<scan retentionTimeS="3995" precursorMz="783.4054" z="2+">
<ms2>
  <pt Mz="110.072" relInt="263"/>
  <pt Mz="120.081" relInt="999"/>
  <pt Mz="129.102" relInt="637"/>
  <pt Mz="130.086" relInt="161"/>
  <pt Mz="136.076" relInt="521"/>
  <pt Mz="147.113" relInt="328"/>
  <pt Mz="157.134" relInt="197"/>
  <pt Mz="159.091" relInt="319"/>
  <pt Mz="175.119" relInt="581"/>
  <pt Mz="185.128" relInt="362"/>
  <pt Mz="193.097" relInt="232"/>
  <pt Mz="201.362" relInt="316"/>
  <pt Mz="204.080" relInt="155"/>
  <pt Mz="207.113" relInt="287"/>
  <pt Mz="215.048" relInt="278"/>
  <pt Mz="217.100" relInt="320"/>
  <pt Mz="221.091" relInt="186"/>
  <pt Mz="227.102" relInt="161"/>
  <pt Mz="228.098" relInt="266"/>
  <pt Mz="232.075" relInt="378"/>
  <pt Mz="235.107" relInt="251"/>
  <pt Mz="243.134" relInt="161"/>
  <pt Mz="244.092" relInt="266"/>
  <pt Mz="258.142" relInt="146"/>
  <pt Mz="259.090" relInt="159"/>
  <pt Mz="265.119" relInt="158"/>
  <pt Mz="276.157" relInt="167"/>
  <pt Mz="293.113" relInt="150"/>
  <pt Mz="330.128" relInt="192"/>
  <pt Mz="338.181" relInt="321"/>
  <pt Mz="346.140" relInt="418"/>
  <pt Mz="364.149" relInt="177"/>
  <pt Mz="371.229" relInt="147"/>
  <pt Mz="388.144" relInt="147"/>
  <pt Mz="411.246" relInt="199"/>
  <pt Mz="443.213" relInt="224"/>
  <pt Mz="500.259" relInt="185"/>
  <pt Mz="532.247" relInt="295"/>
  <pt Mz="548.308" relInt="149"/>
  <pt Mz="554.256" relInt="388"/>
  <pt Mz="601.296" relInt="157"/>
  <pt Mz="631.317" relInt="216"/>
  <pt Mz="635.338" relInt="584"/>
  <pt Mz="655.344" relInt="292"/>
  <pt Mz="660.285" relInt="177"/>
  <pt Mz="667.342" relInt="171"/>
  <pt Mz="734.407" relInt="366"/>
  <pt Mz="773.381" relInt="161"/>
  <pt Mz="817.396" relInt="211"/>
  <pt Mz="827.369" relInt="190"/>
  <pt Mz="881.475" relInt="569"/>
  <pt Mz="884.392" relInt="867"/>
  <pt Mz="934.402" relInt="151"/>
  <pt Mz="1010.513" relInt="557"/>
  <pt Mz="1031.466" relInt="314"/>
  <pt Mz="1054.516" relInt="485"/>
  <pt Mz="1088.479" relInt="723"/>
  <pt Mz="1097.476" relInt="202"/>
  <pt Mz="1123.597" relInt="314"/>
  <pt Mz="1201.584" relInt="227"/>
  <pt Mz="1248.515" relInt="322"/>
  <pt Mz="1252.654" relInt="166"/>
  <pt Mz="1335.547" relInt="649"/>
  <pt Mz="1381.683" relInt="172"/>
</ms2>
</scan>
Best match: IAEELEFVSHHVR (firm, 99%)
PTMs: none | Calculated monoisotopic mass: 1564.7998 Da | Cleavages seen: 10 of 12 | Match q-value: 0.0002 | Protein: Histone acetyltransferase (GEV33_013481, A0A8J6H8F5) | Residues: 1375-1387 | Protein's organism: Tenebrio molitor | Order not fixed by the main ion series: I1-A2, H11-V12
Fragment assignments: 175.119 (y1) | 411.246 (y3) | 548.308 (y4) | 635.338 (y5) | 734.407 (y6) | 881.475 (y7) | 1010.513 (y8) | 1123.597 (y9) | 1252.654 (y10) | 1381.683 (y11) | 185.128 (b2) | 443.213 (b4) | 157.134 (a2) | 330.128 (int AEE) | 110.072 (imm H) | 120.081 (imm F)
Probable second peptide in the scan: AC[+57.0215]SC[+57.0215]GFGC[+57.0215]ISEYR (2+), giving 232.075 (b2) | 338.181 (y2) | 554.256 (y4) | 667.342 (y5) | 827.369 (y6) | 884.392 (y7) | 1031.466 (y8) | 1088.479 (y9) | 1248.515 (y10) | 1335.547 (y11)

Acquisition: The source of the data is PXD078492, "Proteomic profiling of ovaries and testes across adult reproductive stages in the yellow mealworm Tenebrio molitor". The sample was taken from Tenebrio molitor. Sample conditions: material: ovary; time: 1 days post-eclosion. Peptides were generated by digestion with trypsin. Fragment spectra were generated by HCD and measured on Q Exactive HF.